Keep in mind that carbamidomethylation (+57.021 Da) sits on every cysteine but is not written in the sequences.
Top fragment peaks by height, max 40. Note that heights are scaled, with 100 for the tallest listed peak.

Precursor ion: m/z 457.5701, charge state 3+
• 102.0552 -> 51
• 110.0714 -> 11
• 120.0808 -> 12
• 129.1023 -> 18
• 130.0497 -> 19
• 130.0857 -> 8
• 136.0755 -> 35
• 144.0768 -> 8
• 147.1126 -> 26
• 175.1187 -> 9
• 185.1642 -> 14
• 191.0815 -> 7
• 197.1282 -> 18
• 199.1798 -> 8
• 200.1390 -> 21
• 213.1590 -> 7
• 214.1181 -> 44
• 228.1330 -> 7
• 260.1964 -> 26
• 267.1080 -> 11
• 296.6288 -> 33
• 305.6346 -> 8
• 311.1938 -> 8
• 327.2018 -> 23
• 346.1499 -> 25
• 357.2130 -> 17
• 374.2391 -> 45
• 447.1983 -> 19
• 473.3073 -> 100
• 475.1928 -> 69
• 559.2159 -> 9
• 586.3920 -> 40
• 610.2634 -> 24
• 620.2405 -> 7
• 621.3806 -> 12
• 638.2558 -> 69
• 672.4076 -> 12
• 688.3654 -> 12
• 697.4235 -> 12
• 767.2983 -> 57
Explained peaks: 102.0552 (a1); 110.0714 (Imm-H); 129.1023 (y1-H2O); 130.0857 (y1-NH3); 136.0755 (Imm-Y); 147.1126 (y1); 185.1642 (IV-CO internal); 200.1390 (NI-CO internal); 213.1590 (IV internal); 214.1181 (VN internal); 228.1330 (NI internal); 260.1964 (y2); 267.1080 (HE internal); 327.2018 (IVN internal); 346.1499 (b3-H2O); 357.2130 (y3-NH3); 374.2391 (y3); 473.3073 (y4); 475.1928 (b4-H2O); 559.2159 (HEYE internal); 586.3920 (y5); 638.2558 (b5-H2O); 697.4235 (y6-H2O); 767.2983 (b6-H2O)
Ranking: {"EPHEYEIVNIK": 0.99}
PTMs: none; Elemental formula: C62H95N15O20; Explained intensity: 77%; Bonds covered: 5 of 10; Protein match: Probable adenylyltransferase/sulfurtransferase MoeZ (RAM_05685, A0A9R0U6I5); Residues: 310-320; Observed mass: 1369.688 Da; Order taken from the database: E1-E6

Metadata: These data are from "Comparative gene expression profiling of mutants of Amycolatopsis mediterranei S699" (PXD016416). The sample material stems from Amycolatopsis mediterranei S699. Proteolysis was carried out with trypsin. MS/MS acquired on Q Exactive.